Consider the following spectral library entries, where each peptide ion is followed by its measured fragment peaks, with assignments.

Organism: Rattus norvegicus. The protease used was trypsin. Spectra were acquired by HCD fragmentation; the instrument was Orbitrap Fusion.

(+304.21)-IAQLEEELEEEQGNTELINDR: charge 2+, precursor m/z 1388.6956
138.055   38
173.501   350
175.119   564 [y1]
200.103   59 [internal AQ]
217.133   46
226.118   52
230.170   208
232.177   89
243.134   41 [internal LE]
248.194   39
259.092   49 [internal EE]
273.119   72 [y2-NH3]
290.145   89 [y2]
304.230   83
305.214   495 [whole tag]
323.171   98
354.166   38
366.213   50
370.136   36
387.162   82 [y3-NH3]
390.303   693 [a1]
394.208   91
404.188   193 [y3]
418.298   999 [b1]
434.256   46
451.319   67
461.341   49 [a2]
483.224   75
489.335   468 [b2]
494.784   52
495.183   40
506.362   83
517.273   124 [y4]
589.399   153 [a3]
616.389   38
617.393   724 [b3]
630.356   278 [y5]
702.482   52 [a4]
730.477   268 [b4]
759.399   67 [y6]
779.374   38
820.399   40
831.524   38 [a5]
859.519   217 [b5]
860.446   64 [y7]
876.424   155
877.427   182
878.955   53
988.561   137 [b6]
1031.509   132 [y9]
1117.603   154 [b7]
1159.567   88 [y10]
1230.688   70 [b8]
1288.611   82 [y11]
1359.726   43 [b9]
1360.737   48 [b9 13C]
1380.187   131 [prec-NH3++]
1417.652   84 [y12]
1418.657   113 [y12 13C]
1546.690   64 [y13]
1660.788   55
1789.810   54
1917.876   43 [y16]
1918.867   61 [y16 13C]
Assignment confidence: 99%